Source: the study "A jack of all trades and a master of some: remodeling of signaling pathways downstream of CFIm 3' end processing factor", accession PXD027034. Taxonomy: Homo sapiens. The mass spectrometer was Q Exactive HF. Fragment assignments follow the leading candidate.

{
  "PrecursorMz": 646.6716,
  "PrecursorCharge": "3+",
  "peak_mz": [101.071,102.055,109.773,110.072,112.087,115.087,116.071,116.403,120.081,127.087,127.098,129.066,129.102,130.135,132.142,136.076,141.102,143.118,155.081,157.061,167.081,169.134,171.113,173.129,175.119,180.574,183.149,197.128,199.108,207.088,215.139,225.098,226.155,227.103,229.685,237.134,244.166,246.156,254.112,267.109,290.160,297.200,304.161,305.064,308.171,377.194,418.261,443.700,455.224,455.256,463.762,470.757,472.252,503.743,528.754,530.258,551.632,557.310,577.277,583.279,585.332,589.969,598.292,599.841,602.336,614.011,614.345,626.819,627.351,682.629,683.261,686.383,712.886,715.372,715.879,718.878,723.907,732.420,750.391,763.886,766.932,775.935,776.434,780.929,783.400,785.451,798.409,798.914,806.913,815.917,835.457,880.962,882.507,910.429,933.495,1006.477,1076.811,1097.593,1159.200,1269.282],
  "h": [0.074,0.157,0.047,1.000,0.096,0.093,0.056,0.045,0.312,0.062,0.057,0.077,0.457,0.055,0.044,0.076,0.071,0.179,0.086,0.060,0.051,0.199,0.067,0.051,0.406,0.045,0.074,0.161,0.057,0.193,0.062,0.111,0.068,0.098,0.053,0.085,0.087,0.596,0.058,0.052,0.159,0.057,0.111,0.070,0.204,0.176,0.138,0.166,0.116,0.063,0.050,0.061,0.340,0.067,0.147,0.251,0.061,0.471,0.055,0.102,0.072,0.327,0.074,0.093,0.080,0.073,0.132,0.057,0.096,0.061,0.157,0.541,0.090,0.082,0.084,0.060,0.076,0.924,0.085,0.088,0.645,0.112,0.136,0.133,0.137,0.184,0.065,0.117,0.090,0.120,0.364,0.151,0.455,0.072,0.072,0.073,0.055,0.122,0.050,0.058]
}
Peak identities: y1+ +R at 175.12, y2+ +A at 246.16, y4+ +PE at 472.25, y5+ +L at 585.33, y6+ +T at 686.38, y7+ +V at 785.45, y8+ +P at 882.51, y10+ +SQ at 1097.59, y11++ +R at 627.35, y13++ +PI at 732.42, y14++ +S[+79.9663] at 815.92, y15+++ +H at 589.97, b2+ +AV at 171.11, b3+ +H at 308.17, b9++ at 528.75, b10++ +P at 577.28, b11++ +V at 626.82, y4-NH3+ at 455.22, y13-NH3++ at 723.91, y14-H3PO4++ at 766.93, y14-H2O++ at 806.91, y15-H3PO4++ at 835.46, b3-H2O+ at 290.16, b4-H3PO4+ at 377.19, b8-H2O+ at 910.43, a2+ at 143.12, prec-H3PO4+++ at 614.01, PV-CO internal at 169.13, PV internal at 197.13, PE-CO internal at 199.11, TL internal at 215.14, PE internal at 227.10, VH internal at 237.13, HS[+79.9663] internal at 305.06, Imm-Q at 101.07, Imm-E at 102.06, Imm-H at 110.07, Imm-R-NH3 at 112.09, prec-H3PO4+++ 13C at 614.35
Assignment: AVHS[+79.9663]PIRSQPVTLPEAR
Assignment confidence: very high, 99%
Mods: phosphorylation on S4; Intensity explained: 59%; Bond coverage: 12 of 16; Source protein: [F-actin]-monooxygenase MICAL3 (MICAL3, Q7RTP6); Residues: 1218-1234; Species: Homo sapiens